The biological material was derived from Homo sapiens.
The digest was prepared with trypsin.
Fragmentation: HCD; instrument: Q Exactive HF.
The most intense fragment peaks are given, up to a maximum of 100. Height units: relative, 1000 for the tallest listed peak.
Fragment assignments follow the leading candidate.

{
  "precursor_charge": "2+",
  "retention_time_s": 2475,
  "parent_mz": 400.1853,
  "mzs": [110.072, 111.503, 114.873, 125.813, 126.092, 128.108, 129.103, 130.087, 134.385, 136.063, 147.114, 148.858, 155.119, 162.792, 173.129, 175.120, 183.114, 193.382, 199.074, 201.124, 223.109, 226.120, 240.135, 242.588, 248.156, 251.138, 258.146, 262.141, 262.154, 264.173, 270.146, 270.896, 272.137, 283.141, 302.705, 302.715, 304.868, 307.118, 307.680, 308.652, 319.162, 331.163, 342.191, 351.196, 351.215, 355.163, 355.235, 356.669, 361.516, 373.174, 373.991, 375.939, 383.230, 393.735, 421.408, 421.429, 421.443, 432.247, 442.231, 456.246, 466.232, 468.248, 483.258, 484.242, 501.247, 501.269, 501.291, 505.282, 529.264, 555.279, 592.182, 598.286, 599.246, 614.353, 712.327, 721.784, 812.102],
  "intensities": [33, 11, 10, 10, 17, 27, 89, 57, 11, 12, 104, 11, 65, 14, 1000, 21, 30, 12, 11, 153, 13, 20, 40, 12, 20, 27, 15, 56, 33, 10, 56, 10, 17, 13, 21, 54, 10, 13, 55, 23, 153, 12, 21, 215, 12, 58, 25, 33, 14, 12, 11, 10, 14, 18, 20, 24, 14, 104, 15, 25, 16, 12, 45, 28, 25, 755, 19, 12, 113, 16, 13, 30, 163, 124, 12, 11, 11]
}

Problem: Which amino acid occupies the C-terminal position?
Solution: It is lysine (K).

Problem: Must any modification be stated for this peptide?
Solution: Yes, specifically phosphorylation on S3.

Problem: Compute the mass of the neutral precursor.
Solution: Neutral mass = 2 × (m/z − 1.00728) = 798.356 Da.

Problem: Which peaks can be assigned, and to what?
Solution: a2 = 173.129 | y5-H3PO4 = 501.269 | precursor-H3PO4²⁺ = 351.196 | y5 = 599.246 | b2 = 201.124 | y3 = 319.162 | y6-H3PO4 = 614.353 | y4 = 432.247 | y1 = 147.114 | y1-H2O = 129.103 | y1-NH3 = 130.087 | b3-H3PO4 = 270.146 | y2 = 262.141 | y6-H3PO4²⁺ = 307.680 | y6²⁺ = 356.669 | b2-H2O = 183.114 | y5-H3PO4²⁺ = 251.138 | b6-H3PO4 = 555.279 | b4-H3PO4 = 383.230 | y6 = 712.327

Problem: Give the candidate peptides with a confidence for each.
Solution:
1. SLS(+79.97)LGDK, 0.99